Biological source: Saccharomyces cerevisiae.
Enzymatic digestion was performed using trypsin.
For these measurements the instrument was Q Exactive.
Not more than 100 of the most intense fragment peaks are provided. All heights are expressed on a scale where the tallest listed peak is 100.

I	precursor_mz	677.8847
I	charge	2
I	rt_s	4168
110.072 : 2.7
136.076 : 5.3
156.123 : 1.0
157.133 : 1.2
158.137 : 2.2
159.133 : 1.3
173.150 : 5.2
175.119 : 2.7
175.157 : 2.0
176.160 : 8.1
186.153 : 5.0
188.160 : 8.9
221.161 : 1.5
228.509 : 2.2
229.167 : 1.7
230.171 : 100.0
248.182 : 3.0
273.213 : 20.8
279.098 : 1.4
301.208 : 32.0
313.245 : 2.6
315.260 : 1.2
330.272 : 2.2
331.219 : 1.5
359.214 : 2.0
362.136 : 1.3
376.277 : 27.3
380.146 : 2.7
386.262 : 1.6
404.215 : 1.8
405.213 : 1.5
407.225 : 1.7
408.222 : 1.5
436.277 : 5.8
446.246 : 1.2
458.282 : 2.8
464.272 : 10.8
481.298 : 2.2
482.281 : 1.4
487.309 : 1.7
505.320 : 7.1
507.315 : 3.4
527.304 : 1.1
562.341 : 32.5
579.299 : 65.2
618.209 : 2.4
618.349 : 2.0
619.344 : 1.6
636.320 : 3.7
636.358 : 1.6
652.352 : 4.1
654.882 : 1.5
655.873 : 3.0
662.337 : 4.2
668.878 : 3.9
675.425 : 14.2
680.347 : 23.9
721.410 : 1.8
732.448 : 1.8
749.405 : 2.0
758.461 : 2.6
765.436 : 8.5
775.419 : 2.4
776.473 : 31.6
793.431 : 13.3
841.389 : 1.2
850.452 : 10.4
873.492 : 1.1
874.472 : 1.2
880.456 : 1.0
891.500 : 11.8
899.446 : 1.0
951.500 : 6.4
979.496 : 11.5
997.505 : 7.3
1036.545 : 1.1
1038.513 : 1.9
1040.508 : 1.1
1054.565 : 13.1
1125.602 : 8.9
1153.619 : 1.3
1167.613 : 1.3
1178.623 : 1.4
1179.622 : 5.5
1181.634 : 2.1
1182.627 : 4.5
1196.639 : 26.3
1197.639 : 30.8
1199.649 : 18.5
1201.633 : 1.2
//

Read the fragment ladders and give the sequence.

A precursor at m/z 677.8847 with charge 2+ means a neutral mass of 1353.755 Da.

y ions, from the C-terminus, starting at water plus a proton (19.018):
y1 376.277: +357.259 = K(+229.16)
y2 505.320: +129.043 = E
y3 562.341: +57.021 = G
y4 675.425: +113.084 = L/I
y5 776.473: +101.048 = T
y6 891.500: +115.027 = D
y7 1054.565: +163.065 = Y
The last y ion falls 300.20 short of MH+, which corresponds to A with the terminal +229.16

b series | from N-terminus | start H+ (1.007):
b1 301.208: +300.201 = A with the terminal +229.16
b2 464.272: +163.064 = Y
b3 579.299: +115.027 = D
b4 680.347: +101.048 = T
b5 793.431: +113.084 = L/I
b6 850.452: +57.021 = G
b7 979.496: +129.044 = E
End of the b ladder to MH+ - H2O: 357.26 = K(+229.16)

The match is [+229.1629]-AYDTLGEK[+229.1629] (calculated mass 1353.755 Da). Note that the steps do not separate L from I.

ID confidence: very strong
Peak labels: cleaved tag at 230.171 | b3 at 579.299 | y3 at 562.341 | b1 at 301.208 | y5 at 776.473 | y1 at 376.277 | b4 at 680.347 | a1 at 273.213 | y4 at 675.425 | b5 at 793.431 | y7 at 1054.565 | y6 at 891.500 | b7 at 979.496 | b2 at 464.272 | b6 at 850.452 | a5 at 765.436 | y2 at 505.320 | a7 at 951.500 | a2 at 436.277 | imm Y at 136.076 | b4-H2O at 662.337 | a4 at 652.352 | prec-H2O++ at 668.878 | int. YDT at 380.146 | y5-H2O at 758.461 | b5-H2O at 775.419 | y2-H2O at 487.309 | int. YD at 279.098 | int. YDT-H2O at 362.136 | y6-NH3 at 874.472 | y6-H2O at 873.492 | y7-H2O at 1036.545